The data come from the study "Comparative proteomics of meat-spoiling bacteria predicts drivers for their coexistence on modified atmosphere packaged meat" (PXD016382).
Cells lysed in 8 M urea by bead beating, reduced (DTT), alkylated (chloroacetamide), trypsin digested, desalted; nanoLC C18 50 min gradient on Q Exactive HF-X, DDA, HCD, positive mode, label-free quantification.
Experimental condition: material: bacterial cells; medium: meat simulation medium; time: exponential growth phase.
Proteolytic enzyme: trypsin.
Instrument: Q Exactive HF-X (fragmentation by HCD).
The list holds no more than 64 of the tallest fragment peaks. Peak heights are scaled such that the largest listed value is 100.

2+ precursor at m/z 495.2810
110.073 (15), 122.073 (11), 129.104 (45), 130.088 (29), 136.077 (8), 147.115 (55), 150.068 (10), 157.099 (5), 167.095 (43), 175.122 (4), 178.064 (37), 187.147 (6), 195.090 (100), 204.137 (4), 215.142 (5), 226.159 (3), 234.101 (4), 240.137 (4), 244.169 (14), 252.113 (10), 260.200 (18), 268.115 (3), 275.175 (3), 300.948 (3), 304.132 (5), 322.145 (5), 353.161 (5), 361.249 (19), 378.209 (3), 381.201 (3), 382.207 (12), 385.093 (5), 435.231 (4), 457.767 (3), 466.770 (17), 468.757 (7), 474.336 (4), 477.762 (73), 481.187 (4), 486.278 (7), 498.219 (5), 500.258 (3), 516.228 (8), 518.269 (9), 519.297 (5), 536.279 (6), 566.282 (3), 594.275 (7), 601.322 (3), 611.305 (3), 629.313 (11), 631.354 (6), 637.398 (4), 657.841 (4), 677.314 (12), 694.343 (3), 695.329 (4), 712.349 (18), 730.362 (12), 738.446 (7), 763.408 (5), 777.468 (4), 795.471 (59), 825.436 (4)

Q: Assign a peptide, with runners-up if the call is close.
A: GHGTYITIK, 99%

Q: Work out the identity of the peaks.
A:
110.07 immonium H
129.10 y1-18
130.09 y1-17
136.08 immonium Y
147.12 y1
167.10 a2
187.15 int IT-28
195.09 b2
215.14 int IT
234.10 b3-18
252.11 b3
260.20 y2
304.13 int GTY-18
322.15 int GTY
353.16 b4
361.25 y3
378.21 int TYI
435.23 int GTYI
457.77 y8-18^2+
466.77 y8^2+
474.34 y4
486.28 parent-18^2+
498.22 b5-18
516.23 b5
611.31 b6-18
629.31 b6
637.40 y5
712.35 b7-18
730.36 b7
738.45 y6
777.47 y7-18
795.47 y7
825.44 b8-18

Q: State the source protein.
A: UvrABC system protein A (uvrA, A0AB35FXW6, Leuconostoc gelidum), residues 614 to 622; it is shared, with other genes numbering 1.

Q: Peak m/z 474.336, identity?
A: Assignment for m/z 474.336: y4, i.e. the last 4 residues (ITIK), charge 1+.

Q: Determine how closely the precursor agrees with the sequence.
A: Calculated m/z: 495.2744; error: +13.4 ppm.

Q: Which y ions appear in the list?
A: y1, y2, y3, y4, y5, y6, y7 and y8.